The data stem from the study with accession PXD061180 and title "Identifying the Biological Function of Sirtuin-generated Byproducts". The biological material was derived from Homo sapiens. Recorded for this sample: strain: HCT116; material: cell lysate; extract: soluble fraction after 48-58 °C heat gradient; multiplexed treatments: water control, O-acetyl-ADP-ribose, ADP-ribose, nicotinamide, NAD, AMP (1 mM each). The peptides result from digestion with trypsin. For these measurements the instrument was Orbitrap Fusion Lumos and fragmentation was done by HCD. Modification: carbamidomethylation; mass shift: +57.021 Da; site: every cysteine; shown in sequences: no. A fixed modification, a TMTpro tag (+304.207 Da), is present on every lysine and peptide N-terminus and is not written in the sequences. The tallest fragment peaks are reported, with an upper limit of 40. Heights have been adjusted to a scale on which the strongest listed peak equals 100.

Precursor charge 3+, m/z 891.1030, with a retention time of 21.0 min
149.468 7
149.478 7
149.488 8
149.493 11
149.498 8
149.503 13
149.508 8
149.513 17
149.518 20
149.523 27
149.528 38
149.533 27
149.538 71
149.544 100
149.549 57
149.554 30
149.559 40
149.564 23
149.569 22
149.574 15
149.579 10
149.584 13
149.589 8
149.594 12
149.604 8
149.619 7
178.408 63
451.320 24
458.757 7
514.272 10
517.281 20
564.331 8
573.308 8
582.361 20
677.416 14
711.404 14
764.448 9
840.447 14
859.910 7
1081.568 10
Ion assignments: 451.32 is y1; 582.36 is y2; 840.45 is y4; 711.40 is y3; 677.42 is b4; 1081.57 is b8; 764.45 is b5; 564.33 is b3
Top hit: SATLSSTESTASEM(+15.99)QEEMK
How sure: 90%
PTMs: oxidation on M14
Formula: C96[13C]14H185N23[15N]4O44S2
Share of listed intensity explained: 13%
Backbone bonds with an ion: 8 of 18
From protein: A-kinase anchor protein 12 (AKAP12, Q02952)
Residues: 640-658
Organism: Homo sapiens
Neutral mass: 2670.287 Da